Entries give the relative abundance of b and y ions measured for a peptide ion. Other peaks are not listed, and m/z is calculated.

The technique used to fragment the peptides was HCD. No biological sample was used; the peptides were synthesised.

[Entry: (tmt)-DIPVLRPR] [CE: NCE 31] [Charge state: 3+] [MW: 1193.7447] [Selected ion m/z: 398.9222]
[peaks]
175.119|12 [y1]
271.182|4 [y4 2+]
272.172|17 [y2]
320.716|1 [y5 2+]
345.197|40 [b1]
369.243|44 [y6 2+]
425.785|69 [y7 2+]
428.273|3 [y3]
458.281|100 [b2]
462.297|6 [b6 2+]
510.824|5 [b7 2+]
541.357|8 [y4]
555.334|3 [b3]
640.425|4 [y5]
654.402|13 [b4]
737.478|11 [y6]
767.486|1 [b5]
//

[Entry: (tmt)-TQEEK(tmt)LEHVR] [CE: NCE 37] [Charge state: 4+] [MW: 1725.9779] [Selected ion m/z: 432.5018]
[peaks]
175.119|100 [y1]
206.127|17 [y3 2+]
274.187|23 [y2]
331.218|44 [b1]
411.246|60 [y3]
459.276|43 [b2]
505.819|30 [y6 2+]
537.813|68 [b5 2+]
540.289|43 [y4]
570.340|22 [y7 2+]
588.319|42 [b3]
594.355|10 [b6 2+]
634.862|12 [y8 2+]
653.373|19 [y5]
717.362|11 [b4]
//

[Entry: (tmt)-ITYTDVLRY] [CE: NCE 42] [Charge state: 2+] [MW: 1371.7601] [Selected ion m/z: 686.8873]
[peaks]
182.081|2 [y1]
338.182|6 [y2]
343.254|24 [b1]
444.302|19 [b2]
451.266|3 [y3]
550.335|40 [y4]
596.350|2 [b8 2+]
607.365|12 [b3]
665.362|5 [y5]
708.413|9 [b4]
766.409|8 [y6]
823.440|100 [b5]
922.508|14 [b6]
929.473|5 [y7]
1030.520|13 [y8]
1035.592|7 [b7]
//

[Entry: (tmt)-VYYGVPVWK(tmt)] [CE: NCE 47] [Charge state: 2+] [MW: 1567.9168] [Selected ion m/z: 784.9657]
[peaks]
329.239|100 [b1]
376.276|47 [y1]
492.302|53 [b2]
562.355|40 [y2]
655.365|25 [b3]
661.423|6 [y3]
712.387|47 [b4]
758.476|20 [y4]
811.455|8 [b5]
//

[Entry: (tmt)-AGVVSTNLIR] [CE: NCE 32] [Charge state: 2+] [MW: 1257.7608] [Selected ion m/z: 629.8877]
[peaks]
175.119|100 [y1]
288.203|11 [y2]
301.207|21 [b1]
358.229|13 [b2]
401.287|9 [y3]
457.297|28 [b3]
556.366|29 [b4]
643.398|18 [b5]
703.410|18 [y6]
744.445|16 [b6]
802.478|42 [y7]
858.488|96 [b7]
901.547|14 [y8]
958.568|62 [y9]
971.572|89 [b8]
1084.656|49 [b9]
//